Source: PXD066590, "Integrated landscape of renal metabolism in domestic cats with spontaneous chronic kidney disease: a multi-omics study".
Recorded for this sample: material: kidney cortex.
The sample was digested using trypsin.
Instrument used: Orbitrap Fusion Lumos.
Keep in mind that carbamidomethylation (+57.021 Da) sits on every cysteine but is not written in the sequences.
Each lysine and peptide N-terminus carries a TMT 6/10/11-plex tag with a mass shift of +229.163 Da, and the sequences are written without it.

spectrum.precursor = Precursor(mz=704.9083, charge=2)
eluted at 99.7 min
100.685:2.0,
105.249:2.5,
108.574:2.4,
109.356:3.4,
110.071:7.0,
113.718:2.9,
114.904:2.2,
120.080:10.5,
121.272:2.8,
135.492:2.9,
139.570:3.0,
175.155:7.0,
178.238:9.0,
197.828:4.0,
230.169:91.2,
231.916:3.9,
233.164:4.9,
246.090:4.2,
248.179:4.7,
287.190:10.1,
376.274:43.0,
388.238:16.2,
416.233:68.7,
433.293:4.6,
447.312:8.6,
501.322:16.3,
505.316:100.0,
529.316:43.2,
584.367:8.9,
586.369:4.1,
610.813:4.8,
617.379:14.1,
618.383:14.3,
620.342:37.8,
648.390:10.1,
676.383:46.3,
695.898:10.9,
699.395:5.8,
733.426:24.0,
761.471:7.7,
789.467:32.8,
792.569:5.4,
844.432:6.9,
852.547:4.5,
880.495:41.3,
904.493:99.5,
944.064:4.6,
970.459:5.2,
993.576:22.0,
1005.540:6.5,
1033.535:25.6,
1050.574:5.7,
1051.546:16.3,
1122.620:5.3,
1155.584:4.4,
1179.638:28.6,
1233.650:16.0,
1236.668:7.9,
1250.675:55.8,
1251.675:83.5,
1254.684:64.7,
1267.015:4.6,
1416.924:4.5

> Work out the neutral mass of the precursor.
Evaluating 2 × (m/z − 1.00728) gives 1407.802 Da.

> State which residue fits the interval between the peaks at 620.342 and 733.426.
The peaks are 113.084 apart, matching leucine or isoleucine (L/I) with residue mass 113.084.

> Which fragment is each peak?
376.274 (y_1) | 505.316 (y_2) | 620.342 (y_3) | 733.426 (y_4) | 880.495 (y_5) | 993.576 (y_6) | 1122.620 (y_7) | 287.190 (b_1) | 416.233 (b_2) | 529.316 (b_3) | 676.383 (b_4) | 789.467 (b_5) | 904.493 (b_6) | 1033.535 (b_7) | 388.238 (a_2) | 501.322 (a_3) | 648.390 (a_4) | 761.471 (a_5) | 1005.540 (a_7) | 695.898 (precursor-H2O²⁺) | 120.080 (imm. F) | 230.169 (intact tag)

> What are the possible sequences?
GEIFLDEK
Chance of being right: 99%
Other possibilities: none

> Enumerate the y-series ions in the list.
y1, y2, y3, y4, y5, y6 and y7.